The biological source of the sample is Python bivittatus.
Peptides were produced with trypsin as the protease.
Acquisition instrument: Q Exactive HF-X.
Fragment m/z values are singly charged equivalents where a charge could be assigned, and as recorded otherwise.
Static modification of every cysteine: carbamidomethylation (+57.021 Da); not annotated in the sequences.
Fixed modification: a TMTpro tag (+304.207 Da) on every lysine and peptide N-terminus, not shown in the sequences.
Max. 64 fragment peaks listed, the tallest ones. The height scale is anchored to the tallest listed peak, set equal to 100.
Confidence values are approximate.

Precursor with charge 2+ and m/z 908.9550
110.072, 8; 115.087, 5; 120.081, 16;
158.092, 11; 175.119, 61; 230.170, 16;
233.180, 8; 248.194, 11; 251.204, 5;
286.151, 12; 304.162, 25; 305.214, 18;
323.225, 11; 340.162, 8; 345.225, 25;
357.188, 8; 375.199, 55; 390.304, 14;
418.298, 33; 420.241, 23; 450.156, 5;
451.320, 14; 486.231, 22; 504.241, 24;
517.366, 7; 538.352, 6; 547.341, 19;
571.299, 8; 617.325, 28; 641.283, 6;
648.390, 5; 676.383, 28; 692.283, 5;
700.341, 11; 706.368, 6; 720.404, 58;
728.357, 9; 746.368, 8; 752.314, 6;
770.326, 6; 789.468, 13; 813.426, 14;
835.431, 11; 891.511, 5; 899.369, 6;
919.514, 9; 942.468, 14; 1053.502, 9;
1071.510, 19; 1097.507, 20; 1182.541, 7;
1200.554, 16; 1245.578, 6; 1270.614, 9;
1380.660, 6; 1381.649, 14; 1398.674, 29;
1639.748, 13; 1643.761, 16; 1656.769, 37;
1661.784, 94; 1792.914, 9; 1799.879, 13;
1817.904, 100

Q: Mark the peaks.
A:
175.119	y1 +R
345.225	y3 +GL
720.404	y6 +FVE
835.431	y7 +D
420.241	b1 +D
706.368	b4 +QGT
1097.507	b7 +FED
158.092	y1-NH3
120.081	imm F
305.214	intact tag

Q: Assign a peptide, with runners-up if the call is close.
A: DQGTFEDFVEGLR (very high)

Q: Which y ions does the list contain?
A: y1, y3, y6 and y7.

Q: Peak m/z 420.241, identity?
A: It is b1 at m/z 420.241: the first residue (D), charge 1+.